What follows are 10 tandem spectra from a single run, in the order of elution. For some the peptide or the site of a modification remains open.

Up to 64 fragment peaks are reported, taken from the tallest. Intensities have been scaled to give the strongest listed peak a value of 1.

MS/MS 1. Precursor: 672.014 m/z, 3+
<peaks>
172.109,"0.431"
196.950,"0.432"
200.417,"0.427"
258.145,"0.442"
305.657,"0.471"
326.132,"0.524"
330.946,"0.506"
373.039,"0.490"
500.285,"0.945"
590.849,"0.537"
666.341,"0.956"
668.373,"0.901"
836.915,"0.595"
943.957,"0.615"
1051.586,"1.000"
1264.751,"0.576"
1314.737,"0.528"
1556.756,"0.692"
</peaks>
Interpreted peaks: 500.285 is y4 | 668.373 is y6 +PA | 1051.586 is y10 | 258.145 is y2-NH3 | 326.132 is b3-NH3 | 666.341 is prec-NH3+++
Peptide candidates: {"QDVEAYEKPASKPAPQQK": "60%", "other": "40%"}

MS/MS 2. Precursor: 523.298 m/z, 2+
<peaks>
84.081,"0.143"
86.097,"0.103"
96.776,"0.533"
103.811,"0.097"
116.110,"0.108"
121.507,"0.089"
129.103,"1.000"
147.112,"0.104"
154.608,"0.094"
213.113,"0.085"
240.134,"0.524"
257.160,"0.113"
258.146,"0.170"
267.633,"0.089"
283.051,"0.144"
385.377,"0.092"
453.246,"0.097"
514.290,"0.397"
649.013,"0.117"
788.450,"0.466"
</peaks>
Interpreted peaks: 147.112 is y1 +K | 788.450 is y7 | 258.146 is b2 +KE | 129.103 is y1-H2O | 240.134 is b2-H2O | 514.290 is prec-H2O++ | 84.081 is Imm-K-NH3 | 86.097 is Imm-L/I
Peptide candidates: {"KEEIASQIK": "45%", "other": "55%"}

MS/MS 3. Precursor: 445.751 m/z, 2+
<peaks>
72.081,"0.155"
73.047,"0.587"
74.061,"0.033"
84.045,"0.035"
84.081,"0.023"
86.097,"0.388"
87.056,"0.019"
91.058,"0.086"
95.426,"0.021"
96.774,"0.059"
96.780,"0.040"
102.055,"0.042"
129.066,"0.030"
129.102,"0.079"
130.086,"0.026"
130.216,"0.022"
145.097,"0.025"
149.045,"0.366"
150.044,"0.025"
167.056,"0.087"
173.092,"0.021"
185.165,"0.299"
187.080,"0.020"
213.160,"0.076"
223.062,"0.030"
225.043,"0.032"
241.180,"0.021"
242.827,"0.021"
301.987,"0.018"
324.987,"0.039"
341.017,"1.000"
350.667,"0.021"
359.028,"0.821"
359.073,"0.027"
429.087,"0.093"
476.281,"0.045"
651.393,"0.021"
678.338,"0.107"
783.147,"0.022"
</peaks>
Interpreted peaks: no assignments
Peptide candidates: no peptide assigned

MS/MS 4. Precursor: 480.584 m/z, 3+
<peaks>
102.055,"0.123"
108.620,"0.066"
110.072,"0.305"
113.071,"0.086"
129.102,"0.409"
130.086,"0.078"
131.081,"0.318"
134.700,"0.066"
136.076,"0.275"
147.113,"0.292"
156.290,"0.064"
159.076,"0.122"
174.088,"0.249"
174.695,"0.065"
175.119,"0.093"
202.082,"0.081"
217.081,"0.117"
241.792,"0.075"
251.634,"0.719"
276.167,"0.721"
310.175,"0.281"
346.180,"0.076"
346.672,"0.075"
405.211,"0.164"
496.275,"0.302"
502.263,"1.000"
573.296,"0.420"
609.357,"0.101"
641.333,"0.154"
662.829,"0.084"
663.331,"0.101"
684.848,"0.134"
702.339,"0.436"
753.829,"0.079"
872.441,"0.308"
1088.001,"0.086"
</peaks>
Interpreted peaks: 147.113 is y1 +K | 310.175 is y2 +Y | 496.275 is y4 +SV | 609.357 is y5 +I | 641.333 is y11++ | 684.848 is y12++ +S | 159.076 is b2 +AS | 129.102 is y1-H2O | 130.086 is y1-NH3 | 131.081 is a2 | 102.055 is Imm-E | 136.076 is Imm-Y
Peptide candidates: {"ASSENDKVISVYK": "98%"}
Molecular formula: C62H102N16O23
Calculated monoisotopic mass: 1438.7304 Da
Bonds covered: 6 of 12
From protein: FlaA locus 22.9 kDa protein (ylxF, P23454)
Looks chimeric with: NSIDHGIEAPETR, charge 3, m/z 480.24; its peaks: 175.119 is y1 | 202.082 is b2 | 276.167 is y2 | 405.211 is y3 | 502.263 is y4 | 573.296 is y5 | 702.339 is y6 | 872.441 is y8

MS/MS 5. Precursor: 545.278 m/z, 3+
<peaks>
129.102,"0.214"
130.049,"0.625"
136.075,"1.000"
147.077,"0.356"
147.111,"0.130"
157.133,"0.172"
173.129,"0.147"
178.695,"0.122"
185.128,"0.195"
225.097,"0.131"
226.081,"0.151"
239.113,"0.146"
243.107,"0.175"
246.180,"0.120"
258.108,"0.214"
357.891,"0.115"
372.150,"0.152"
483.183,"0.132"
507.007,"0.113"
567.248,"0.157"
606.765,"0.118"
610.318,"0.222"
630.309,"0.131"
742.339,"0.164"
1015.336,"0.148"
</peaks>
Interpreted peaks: no assignments
Peptide candidates: no peptide assigned

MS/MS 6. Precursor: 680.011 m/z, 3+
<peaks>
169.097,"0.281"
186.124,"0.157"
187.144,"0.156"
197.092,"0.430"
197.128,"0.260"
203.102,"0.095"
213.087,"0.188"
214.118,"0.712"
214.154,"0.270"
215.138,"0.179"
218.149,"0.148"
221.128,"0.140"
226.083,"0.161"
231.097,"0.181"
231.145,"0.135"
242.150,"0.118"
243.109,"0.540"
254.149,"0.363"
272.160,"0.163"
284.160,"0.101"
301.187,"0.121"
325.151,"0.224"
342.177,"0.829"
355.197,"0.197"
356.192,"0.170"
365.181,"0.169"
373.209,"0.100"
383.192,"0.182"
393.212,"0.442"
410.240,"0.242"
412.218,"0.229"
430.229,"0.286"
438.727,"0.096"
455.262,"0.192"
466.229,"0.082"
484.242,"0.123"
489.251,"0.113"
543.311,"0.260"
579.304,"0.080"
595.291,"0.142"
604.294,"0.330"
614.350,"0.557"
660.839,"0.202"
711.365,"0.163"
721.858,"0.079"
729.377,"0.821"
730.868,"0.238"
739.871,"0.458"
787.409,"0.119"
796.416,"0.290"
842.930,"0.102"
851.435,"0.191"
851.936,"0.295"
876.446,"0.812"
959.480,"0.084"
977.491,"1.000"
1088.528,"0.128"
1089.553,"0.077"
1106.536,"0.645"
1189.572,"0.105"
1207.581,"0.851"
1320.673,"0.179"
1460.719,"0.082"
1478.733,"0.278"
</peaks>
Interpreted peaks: no assignments
Peptide candidates: not identified

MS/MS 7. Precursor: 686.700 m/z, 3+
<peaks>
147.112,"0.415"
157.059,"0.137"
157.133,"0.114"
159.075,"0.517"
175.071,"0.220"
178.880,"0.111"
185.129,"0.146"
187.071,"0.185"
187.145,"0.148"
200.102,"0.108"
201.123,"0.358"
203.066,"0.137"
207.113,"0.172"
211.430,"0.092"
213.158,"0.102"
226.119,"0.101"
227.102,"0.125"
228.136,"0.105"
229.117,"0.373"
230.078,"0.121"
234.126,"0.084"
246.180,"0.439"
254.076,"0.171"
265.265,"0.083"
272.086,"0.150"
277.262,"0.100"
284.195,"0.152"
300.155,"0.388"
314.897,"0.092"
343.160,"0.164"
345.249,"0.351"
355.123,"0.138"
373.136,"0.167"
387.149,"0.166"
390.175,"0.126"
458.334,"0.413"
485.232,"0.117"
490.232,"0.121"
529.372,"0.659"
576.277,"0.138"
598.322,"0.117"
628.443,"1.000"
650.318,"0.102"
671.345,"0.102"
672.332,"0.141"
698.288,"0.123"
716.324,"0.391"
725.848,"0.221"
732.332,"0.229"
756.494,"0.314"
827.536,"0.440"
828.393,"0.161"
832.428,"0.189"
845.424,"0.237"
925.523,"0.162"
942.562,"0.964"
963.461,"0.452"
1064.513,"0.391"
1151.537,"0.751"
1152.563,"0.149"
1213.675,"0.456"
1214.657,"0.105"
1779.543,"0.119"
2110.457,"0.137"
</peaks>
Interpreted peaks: no assignments
Peptide candidates: no reliable match

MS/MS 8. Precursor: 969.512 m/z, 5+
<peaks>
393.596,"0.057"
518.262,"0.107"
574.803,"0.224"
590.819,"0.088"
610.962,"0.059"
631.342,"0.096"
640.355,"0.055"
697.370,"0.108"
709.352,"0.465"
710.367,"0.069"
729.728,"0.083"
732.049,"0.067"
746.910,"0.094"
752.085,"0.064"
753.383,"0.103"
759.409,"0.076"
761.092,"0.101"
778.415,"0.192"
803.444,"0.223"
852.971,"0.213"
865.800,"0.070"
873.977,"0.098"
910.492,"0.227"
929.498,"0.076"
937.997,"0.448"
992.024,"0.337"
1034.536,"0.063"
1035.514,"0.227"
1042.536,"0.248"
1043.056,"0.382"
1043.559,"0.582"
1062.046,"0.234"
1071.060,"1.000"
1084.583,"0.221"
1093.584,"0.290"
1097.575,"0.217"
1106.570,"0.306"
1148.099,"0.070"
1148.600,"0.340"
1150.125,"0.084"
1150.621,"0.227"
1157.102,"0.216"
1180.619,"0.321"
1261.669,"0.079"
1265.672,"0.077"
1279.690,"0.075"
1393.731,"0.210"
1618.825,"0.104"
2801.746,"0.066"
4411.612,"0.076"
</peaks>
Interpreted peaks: no assignments
Peptide candidates: no reliable match

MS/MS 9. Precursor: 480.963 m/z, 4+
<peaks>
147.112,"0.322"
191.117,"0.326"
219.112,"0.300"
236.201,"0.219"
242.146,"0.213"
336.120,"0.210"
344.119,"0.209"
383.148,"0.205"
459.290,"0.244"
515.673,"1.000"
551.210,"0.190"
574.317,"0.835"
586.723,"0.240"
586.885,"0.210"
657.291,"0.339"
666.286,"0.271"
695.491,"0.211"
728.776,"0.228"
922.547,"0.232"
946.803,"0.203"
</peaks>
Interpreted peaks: no assignments
Peptide candidates: no confident match

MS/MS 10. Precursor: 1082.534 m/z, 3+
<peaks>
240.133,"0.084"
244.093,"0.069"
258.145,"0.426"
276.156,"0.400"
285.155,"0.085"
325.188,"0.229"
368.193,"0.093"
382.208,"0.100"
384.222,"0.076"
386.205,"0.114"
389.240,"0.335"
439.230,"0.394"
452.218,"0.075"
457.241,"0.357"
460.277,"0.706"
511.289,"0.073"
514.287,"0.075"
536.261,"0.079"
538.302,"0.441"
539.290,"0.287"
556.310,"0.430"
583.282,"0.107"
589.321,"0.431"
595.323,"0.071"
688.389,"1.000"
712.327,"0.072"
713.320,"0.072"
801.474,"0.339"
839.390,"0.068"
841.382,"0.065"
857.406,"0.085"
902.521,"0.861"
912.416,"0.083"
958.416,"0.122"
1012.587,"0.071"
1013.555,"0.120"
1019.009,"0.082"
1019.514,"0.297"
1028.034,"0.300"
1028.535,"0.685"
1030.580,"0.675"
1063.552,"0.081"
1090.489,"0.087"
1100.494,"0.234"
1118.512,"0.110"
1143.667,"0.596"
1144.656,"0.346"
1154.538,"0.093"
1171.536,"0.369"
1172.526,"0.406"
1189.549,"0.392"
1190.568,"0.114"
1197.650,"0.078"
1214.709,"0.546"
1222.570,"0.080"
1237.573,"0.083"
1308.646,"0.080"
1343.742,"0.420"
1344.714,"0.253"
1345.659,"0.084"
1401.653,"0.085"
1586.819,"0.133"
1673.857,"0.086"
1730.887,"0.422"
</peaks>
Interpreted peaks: no assignments
Peptide candidates: unknown

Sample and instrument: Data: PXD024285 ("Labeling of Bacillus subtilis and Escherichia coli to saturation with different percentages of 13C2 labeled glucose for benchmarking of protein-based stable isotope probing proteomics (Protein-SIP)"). The study's record names Escherichia coli and Bacillus subtilis subsp. subtilis 6051-HGW. Benchmark for protein-based stable isotope probing: Escherichia coli and Bacillus subtilis pure cultures were grown to saturation labeling with glucose in which 0 to 10% was replaced by single-carbon labeled 13C2 glucose (eight levels, triplicate cultures). Proteomes were measured to test algorithms estimating 13C content of peptides. Sample conditions: strain: ATCC 6051; material: cells; medium: Bacillus minimal medium with glucose; treatment: glucose-2-13C labeling; dose: 0% 13C2 glucose (natural abundance). Digestion protease: trypsin. Peptides were fragmented with HCD and the spectra were recorded on Q Exactive Plus.